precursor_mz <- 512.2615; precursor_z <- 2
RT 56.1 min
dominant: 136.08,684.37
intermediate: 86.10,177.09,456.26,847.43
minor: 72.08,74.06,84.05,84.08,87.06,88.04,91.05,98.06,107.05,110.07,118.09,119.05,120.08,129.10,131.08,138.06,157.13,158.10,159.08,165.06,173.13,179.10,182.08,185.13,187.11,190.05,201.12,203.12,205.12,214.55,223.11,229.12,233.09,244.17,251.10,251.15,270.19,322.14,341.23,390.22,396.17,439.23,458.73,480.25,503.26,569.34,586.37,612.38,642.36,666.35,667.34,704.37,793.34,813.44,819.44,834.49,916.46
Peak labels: 177.09 y_2 +SA, 270.19 b_2 +RL, 341.23 b_3 +A, 456.26 b_4 +D, 569.34 b_5 +L, 684.37 b_6 +D, 847.43 b_7 +Y, 159.08 y_2-H2O, 322.14 y_3-H2O, 439.23 b_4-NH3, 666.35 b_6-H2O, 667.34 b_6-NH3, 916.46 b_8-H2O, 458.73 b_8-H2O++, 819.44 a_7, 503.26 prec-H2O++, 157.13 internal LA-CO, 185.13 internal LA, 201.12 internal DL-CO, 223.11 internal YS-CO, 229.12 internal DL, 233.09 internal YS-H2O, 251.10 internal YS, 86.10 Imm-L/I, 88.04 Imm-D, 136.08 Imm-Y
Possible peptides:
#1 RLADLDYSA - very high
Mods: none; Elemental formula: C44H70N12O16; Theoretical neutral mass: 1022.5033 Da; Matched intensity: 77%; Protein match: Transcription factor ATOH8 (ATOH8, Q96SQ7); Species: Homo sapiens

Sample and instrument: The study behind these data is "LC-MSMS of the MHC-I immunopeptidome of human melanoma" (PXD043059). The sample originates from Homo sapiens. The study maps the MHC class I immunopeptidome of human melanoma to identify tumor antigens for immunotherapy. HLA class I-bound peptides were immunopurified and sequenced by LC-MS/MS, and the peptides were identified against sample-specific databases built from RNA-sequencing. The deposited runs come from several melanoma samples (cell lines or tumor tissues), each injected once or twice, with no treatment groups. The peptides were not produced by a protease digestion step. Acquired on orbitrap.